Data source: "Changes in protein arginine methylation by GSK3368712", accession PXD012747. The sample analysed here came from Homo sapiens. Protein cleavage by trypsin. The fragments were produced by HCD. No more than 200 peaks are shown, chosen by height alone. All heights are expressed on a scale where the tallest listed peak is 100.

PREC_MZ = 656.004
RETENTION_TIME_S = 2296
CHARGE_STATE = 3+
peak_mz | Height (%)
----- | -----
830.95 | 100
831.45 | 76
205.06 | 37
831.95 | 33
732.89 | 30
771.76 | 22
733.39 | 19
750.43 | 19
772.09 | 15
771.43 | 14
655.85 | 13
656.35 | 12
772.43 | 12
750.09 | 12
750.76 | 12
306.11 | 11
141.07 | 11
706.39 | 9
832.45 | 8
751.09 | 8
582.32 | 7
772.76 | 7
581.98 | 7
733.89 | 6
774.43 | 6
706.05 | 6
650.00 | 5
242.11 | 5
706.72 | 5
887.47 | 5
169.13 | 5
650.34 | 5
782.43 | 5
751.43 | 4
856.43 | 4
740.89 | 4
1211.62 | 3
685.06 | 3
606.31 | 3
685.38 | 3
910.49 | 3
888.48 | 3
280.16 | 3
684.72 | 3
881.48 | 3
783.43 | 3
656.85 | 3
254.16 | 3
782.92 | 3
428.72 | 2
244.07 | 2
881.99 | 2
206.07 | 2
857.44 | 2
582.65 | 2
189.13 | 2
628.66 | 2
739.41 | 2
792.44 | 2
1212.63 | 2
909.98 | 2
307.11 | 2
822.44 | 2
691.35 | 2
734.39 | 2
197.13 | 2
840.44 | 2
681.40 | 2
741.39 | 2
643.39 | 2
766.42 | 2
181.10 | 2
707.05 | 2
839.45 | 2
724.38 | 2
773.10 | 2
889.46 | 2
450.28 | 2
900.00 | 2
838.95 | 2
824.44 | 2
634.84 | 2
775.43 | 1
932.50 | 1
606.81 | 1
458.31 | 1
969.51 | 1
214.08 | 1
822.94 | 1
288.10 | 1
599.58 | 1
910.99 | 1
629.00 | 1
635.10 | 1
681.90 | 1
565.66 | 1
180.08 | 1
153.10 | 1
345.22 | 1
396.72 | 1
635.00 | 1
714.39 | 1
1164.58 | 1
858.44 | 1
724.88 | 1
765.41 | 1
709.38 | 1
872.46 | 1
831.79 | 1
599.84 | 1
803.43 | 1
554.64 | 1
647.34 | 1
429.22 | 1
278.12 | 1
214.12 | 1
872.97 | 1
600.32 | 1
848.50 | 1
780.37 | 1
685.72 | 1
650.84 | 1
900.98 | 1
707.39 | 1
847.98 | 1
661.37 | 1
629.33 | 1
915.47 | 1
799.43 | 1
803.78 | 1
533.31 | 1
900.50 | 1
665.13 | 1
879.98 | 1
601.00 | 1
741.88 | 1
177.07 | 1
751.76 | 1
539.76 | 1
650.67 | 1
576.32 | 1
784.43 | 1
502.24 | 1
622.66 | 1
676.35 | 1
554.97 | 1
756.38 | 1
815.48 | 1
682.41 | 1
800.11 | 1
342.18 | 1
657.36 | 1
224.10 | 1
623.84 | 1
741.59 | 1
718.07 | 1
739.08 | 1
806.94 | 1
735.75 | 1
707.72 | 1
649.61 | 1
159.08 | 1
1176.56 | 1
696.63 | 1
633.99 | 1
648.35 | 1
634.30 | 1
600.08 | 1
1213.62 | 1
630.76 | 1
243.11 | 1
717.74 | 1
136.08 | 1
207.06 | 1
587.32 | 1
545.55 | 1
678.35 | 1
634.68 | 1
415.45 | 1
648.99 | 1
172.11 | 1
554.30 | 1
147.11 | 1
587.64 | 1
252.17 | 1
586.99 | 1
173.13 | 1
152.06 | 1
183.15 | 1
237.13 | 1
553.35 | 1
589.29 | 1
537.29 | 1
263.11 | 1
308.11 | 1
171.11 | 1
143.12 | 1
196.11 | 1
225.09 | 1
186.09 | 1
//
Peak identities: 830.95 y15^2, 831.45 y15^2 iso1, 205.06 b2, 831.95 y15^2 iso2, 732.89 y13^2, 733.39 y13^2 iso1, 306.11 b3, 141.07 b2-CH4SO, 832.45 y15^2 iso3, 733.89 y13^2 iso2, 774.43 y7, 650.00 parent-H2O^3, 242.11 b3-CH4SO, 169.13 PV-CO internal, 650.34 parent-H2O^3 iso1, 782.43 y14^2, 1211.62 y11, 606.31 y11^2, 910.49 y17^2 iso1, 881.48 y16^2, 783.43 y14^2 iso2, 254.16 PR internal, 782.92 y14^2 iso1, 206.07 b2 iso1, 189.13 y1, 1212.63 y11 iso1, 909.98 y17^2, 307.11 b3 iso1, 822.44 y15-NH3^2, 691.35 PRPPQD internal, 734.39 y13^2 iso3, 197.13 PV internal, 643.39 y6, 724.38 y13-NH3^2, 889.46 y8, 450.28 PVPR internal, 775.43 y7 iso1, 606.81 y11^2 iso1, 458.31 y4, 822.94 y15-NH3^2 iso1, 288.10 b3-H2O, 910.99 y17^2 iso2, 345.22 y3, 724.88 y13-NH3^2 iso1, 872.46 y16-H2O^2, 554.64 y15^3 iso1, 278.12 a3, 900.98 y17-H2O^2, 177.07 a2, 650.67 parent-H2O^3 iso2, 576.32 PRPPQ internal, 502.24 b5, 554.97 y15^3 iso2, 159.08 GT internal, 172.11 y1-NH3, 554.30 y15^3, 171.11 IG internal, 143.12 IG-CO internal, 186.09 GQ internal
Candidate: M[Oxidation]GTPVPRPPQDMGQIGVR[Methyl] (prob. 0.99)
PTMs: oxidation on M1 and methylation on R18 | Chemical formula: C83H140N26O25S2 | Monoisotopic mass: 1964.9924 Da | Bonds covered: 12 of 17 | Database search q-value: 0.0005 | From protein: Splicing factor 3B subunit 2 (SF3B2, Q13435) | Location: 199-216 | Organism: Homo sapiens | Precursor neutral mass: 1964.990 Da | Residues whose order the peaks leave open: P6-R7, P8-Q10, G13-Q14, G16-V17